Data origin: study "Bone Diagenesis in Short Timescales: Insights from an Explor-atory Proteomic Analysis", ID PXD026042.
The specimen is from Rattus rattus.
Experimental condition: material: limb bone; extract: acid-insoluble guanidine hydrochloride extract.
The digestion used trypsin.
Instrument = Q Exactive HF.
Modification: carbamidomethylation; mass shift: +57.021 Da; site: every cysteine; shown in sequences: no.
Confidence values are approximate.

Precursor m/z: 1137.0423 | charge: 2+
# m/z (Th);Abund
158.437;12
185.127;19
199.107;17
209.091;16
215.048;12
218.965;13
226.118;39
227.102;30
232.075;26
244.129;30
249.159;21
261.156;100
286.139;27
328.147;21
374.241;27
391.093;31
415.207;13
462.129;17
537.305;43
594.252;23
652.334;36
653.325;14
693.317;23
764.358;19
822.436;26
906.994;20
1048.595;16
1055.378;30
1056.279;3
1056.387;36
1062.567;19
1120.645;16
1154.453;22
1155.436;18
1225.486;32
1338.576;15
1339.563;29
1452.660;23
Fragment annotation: y2 at 261.156 | y3 at 374.241 | y4 at 537.305 | y5 at 652.334 | y7 at 822.436 | y9 at 1048.595 | b2 at 232.075 | b4 at 462.129 | b9 at 1055.378 | b10 at 1154.453 | b11 at 1225.486 | b12 at 1338.576 | y2-NH3 at 244.129 | internal AL at 185.127 | internal PE-CO at 199.107 | internal PE-H2O at 209.091 | internal PE at 227.102 | internal AVD at 286.139 | internal CDD at 391.093 | internal PETEH at 594.252 | b9 iso1 at 1056.387
Assignment: ACDDPETEHVALIAVDYLNK
Match confidence: high
Formula: C98H153N25O35S
Theoretical neutral mass: 2272.0682 Da
Backbone bonds with an ion: 11 of 19
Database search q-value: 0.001
Protein: Alpha-2-HS-glycoprotein (Ahsg, P24090)
Position in protein: 31-50